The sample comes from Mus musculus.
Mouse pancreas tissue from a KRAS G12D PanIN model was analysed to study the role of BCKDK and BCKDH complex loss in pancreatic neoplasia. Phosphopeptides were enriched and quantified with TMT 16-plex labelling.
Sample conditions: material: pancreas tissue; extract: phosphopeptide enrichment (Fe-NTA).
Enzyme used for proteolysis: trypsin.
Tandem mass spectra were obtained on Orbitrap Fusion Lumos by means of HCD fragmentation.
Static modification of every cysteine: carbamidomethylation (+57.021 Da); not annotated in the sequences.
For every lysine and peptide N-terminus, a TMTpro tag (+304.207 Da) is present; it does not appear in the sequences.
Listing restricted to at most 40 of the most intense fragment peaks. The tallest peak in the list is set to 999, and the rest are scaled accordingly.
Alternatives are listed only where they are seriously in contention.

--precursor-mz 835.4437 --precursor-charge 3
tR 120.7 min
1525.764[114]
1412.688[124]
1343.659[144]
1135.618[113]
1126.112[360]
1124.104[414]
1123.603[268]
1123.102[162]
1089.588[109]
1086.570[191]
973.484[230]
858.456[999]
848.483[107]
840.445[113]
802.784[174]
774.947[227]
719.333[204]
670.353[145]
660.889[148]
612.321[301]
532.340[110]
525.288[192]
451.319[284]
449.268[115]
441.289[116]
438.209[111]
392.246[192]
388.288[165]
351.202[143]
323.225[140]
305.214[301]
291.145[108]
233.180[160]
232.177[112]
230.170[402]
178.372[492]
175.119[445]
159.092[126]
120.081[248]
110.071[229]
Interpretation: SGKLS[+79.9663]QELDFVSHNVR (firm)
Chemical formula: C94[13C]14H177N26[15N]4O35P
Mass error: +0.5 ppm
From protein: Nucleobindin-1 (Nucb1, Q02819)
Species: Mus musculus
Order not shown by the fragments: L4-S5, Q6-E7, F10-V11, H13-V15
Ion assignments: 175.119 [y1], 525.288 [y4], 612.321 [y5], 858.456 [y7], 973.484 [y8], 1086.570 [y9], 1343.659 [y11], 392.246 [b1], 449.268 [b2], 441.289 [b3^2], 840.445 [y7-H2O], 1412.688 [y12-H3PO4], 1525.764 [y13-H3PO4], 532.340 [b5-H3PO4^2], 660.889 [b7-H3PO4^2], 774.947 [b9-H3PO4^2], 848.483 [b10-H3PO4^2], 802.784 [precursor-H3PO4^3], 438.209 [VSHN internal], 110.071 [imm H], 120.081 [imm F], 305.214 [cleaved tag]